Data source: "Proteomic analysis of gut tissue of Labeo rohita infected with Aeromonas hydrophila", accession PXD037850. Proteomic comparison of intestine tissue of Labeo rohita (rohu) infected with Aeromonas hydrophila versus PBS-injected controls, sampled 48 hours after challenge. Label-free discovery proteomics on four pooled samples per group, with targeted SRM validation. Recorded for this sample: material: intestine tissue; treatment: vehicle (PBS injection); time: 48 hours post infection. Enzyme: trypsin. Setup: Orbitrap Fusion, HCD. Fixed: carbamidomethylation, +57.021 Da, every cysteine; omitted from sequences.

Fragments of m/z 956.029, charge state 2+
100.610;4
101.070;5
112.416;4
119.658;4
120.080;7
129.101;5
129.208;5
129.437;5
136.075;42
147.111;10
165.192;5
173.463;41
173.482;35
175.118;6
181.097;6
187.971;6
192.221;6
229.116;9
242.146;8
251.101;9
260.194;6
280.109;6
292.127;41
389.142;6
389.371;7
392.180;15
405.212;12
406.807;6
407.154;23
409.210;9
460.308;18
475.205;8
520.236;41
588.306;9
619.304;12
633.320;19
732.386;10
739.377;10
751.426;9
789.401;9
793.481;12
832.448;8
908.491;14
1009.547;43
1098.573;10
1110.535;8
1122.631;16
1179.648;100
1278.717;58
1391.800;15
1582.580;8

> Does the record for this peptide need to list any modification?
No modifications to list.

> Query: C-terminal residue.
K = lysine.

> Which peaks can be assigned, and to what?
147.111 y1
260.194 y2
460.308 y4
793.481 y7
1009.547 y9
1122.631 y10
1179.648 y11
1278.717 y12
1391.800 y13
229.116 b2
392.180 b3
520.236 b4
633.320 b5
732.386 b6
789.401 b7
129.101 y1-H2O
751.426 y14-H2O++
242.146 internal QL
292.127 internal YQ
405.212 internal YQL
407.154 internal DYQ
101.070 immonium Q
136.075 immonium Y

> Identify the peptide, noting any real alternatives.
LDYQLVGITDGYLSLLK
Assignment confidence: firm, 99%
Lower-ranked matches: nothing close

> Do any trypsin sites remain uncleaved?
Missed sites: 0.

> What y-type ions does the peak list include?
y1, y2, y4, y7, y9, y10, y11, y12 and y13.

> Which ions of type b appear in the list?
b2, b3, b4, b5, b6 and b7.